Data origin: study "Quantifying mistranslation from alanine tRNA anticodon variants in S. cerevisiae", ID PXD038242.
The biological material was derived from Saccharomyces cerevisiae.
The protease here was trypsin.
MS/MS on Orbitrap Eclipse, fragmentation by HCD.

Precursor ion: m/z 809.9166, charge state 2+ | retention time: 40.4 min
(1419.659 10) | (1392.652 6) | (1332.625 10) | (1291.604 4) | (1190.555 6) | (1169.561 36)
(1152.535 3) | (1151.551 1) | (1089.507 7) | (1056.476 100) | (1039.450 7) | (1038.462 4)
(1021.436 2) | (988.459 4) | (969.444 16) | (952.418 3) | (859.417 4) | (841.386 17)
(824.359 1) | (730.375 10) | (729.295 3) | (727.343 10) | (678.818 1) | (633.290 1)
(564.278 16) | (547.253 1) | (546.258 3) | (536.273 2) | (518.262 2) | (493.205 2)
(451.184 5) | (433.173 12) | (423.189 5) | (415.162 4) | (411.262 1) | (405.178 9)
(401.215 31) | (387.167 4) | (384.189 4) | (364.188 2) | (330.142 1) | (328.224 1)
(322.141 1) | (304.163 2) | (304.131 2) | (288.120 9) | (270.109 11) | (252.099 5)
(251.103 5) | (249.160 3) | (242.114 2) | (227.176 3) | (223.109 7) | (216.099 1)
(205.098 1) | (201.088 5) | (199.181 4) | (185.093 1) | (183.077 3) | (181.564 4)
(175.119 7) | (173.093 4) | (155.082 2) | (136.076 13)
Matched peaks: {"y1": 175.119, "y2": 304.163, "y6": 730.375, "y7": 859.417, "y8": 988.459, "y9": 1089.507, "y10": 1190.555, "y11": 1291.604, "y12": 1392.652, "b2": 227.176, "b3": 328.224, "b4-H2O": 411.262, "a2": 199.181}
Call: ILTTTTEEPSLEER
P(correct): 0.90
PTMs: none | Elemental formula: C68H115N17O28 | Monoisotopic mass: 1617.8097 Da | Precursor error: +5.5 ppm | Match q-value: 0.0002 | Protein match: Transcriptional activator protein UGA3 (UGA3, P26370) | Position in protein: 257-270 | Organism: Saccharomyces cerevisiae | Order not shown by the fragments: P9-E12